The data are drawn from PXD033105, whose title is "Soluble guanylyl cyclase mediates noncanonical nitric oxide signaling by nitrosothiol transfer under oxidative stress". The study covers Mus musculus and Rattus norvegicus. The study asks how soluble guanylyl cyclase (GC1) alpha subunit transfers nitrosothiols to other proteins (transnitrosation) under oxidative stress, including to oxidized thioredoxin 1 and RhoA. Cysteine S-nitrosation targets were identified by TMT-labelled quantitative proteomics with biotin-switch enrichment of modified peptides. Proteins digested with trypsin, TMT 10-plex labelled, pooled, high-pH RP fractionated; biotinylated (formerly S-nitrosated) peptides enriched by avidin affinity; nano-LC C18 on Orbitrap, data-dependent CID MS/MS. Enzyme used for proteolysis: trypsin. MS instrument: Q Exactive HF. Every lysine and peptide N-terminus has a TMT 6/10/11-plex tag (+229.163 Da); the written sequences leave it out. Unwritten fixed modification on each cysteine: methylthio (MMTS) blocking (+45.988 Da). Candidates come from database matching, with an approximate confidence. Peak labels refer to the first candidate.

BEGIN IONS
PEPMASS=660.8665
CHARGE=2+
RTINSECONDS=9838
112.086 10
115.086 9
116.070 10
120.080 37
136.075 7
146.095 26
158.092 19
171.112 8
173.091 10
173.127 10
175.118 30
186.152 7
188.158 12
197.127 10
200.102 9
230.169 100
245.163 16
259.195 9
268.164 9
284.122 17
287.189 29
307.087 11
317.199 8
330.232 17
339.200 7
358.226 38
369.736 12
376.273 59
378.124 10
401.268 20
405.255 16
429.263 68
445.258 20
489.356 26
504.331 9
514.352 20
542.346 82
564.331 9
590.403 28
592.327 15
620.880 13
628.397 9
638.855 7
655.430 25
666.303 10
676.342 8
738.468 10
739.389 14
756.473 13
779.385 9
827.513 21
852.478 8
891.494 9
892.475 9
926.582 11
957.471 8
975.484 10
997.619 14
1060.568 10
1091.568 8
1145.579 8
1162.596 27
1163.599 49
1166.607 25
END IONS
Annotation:
112.086 imm. R-NH3
158.092 y1-NH3
175.118 y1
230.169 whole tag
259.195 a1
287.189 b1
307.087 y2-NH3
330.232 a2
358.226 b2
378.124 y3-NH3
401.268 a3
429.263 b3
514.352 a4
542.346 b4
655.430 b5
666.303 y6
738.468 b6-H2O
756.473 b6
779.385 y7
827.513 b7
892.475 y8
926.582 b8
997.619 b9
Sequence: GAALITAVACR
Confidence in the match: 99%
PTMs: only the fixed ones
Elemental formula: C53[13C]4H102N15[15N]O15S2
Theoretical neutral mass: 1319.7257 Da
Precursor error: -5.5 ppm
Intensity explained: 49%
Bonds covered: 10 of 10
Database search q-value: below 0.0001
Observed mass: 1319.718 Da
Order not shown by the fragments: none